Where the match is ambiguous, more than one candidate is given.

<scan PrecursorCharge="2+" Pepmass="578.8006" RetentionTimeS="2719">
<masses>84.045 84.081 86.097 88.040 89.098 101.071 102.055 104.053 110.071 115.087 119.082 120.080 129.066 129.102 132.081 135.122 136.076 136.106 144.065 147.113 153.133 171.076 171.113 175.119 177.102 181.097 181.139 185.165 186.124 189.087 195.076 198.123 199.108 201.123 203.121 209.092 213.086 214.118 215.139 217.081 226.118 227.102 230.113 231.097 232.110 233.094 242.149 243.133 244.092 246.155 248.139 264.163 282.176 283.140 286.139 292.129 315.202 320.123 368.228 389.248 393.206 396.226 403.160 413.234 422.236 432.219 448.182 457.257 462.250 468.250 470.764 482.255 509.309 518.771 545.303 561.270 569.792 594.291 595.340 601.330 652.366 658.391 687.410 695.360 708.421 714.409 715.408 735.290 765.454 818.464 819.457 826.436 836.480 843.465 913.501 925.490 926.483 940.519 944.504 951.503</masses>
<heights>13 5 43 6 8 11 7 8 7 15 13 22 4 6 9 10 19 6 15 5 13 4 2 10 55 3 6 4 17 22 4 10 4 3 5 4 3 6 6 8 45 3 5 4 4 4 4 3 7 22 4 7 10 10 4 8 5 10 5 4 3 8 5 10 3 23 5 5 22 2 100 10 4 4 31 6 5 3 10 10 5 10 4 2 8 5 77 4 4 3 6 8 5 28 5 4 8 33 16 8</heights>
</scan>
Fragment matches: 175.119 y(1), 246.155 y(2), 432.219 y(4), 545.303 y(5), 658.391 y(6), 715.408 y(7), 843.465 y(8), 422.236 y(8) 2+, 940.519 y(9), 470.764 y(9) 2+, 217.081 b(2), 826.436 y(8)-NH3, 413.234 y(8)-H2O 2+, 462.250 y(9)-NH3 2+, 594.291 b(6)-H2O, 88.040 a(1), 189.087 a(2), 286.139 a(3), 569.792 prec-H2O 2+, 171.113 int(GL), 181.097 int(TP-H2O), 198.123 int(PQ-CO), 199.108 int(TP), 226.118 int(PQ), 283.140 int(PQG), 396.226 int(PQGL), 509.309 int(PQGLL), 84.045 imm E-H2O, 86.097 imm L/I, 101.071 imm Q, 102.055 imm E
Possible peptides:
1. DTPQGLLGEAR - very strong, 99%
Molecular formula: C48H81N15O18
Calculated monoisotopic mass: 1155.5884 Da
Bonds covered: 8 of 10
Species: Homo sapiens
Neutral mass: 1155.587 Da
Order not shown by the fragments: D1-T2, G8-E9

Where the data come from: The origin of the sample is Homo sapiens. The sample: run type: fraction series; material: primary fibroblasts, quiescent; genotype: mixed 1:1: Atg5 knockout and wild type with vector; method: SILAC 13C6 Arg/Lys heavy (wild type) vs light (Atg5-/-), high-pH fractionation, Q Exactive; silac mix: heavy wild type plus vector, light Atg5-/-; fraction: fraction 2. Acquired with HCD fragmentation.